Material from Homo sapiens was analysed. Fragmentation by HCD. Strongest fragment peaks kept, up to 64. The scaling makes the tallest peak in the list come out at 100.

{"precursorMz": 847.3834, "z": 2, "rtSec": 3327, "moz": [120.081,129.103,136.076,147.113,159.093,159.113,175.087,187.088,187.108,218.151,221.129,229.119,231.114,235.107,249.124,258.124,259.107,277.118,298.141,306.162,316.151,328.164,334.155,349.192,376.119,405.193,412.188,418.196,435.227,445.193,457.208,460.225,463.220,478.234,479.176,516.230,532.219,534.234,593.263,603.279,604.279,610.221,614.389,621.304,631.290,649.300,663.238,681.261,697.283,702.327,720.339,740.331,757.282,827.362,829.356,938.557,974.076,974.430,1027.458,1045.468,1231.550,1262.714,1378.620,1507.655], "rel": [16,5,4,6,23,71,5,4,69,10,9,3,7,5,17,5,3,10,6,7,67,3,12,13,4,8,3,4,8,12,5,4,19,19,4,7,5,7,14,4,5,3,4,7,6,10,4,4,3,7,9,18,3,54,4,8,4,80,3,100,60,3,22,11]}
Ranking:
* SVEFWAFSFDEMAK	0.99
Modified residues: none | Chemical formula: C80H108N16O23S | Calculated mass: 1692.7494 Da | Precursor mass error: +1.7 ppm | Matched intensity: 87% | Cleavages seen: 12 of 13 | Organism: Homo sapiens | Residues whose order the peaks leave open: S1-V2
Fragment matches:
m/z 120.081: immonium F
m/z 129.103: y1-H2O
m/z 147.113: y1
m/z 159.093: immonium W
m/z 159.113: a2
m/z 187.108: b2
m/z 218.151: y2
m/z 229.119: int. VE
m/z 235.107: int. FS
m/z 249.124: int. EF-CO
m/z 258.124: int. WA
m/z 259.107: int. EF-H2O
m/z 277.118: int. EF
m/z 298.141: b3-H2O
m/z 306.162: int. FW-CO
m/z 316.151: b3
m/z 334.155: int. FW
m/z 349.192: y3
m/z 376.119: int. DEM
m/z 405.193: int. FWA
m/z 435.227: a4
m/z 460.225: y4-H2O
m/z 463.220: b4
m/z 478.234: y4
m/z 479.176: int. SFDE
m/z 534.234: int. EFWA
m/z 593.263: y5
m/z 621.304: a5
m/z 631.290: b5-H2O
m/z 649.300: b5
m/z 702.327: b6-H2O
m/z 720.339: b6
m/z 740.331: y6
m/z 827.362: y7
m/z 974.430: y8
m/z 1027.458: y9-H2O
m/z 1045.468: y9
m/z 1231.550: y10
m/z 1378.620: y11
m/z 1507.655: y12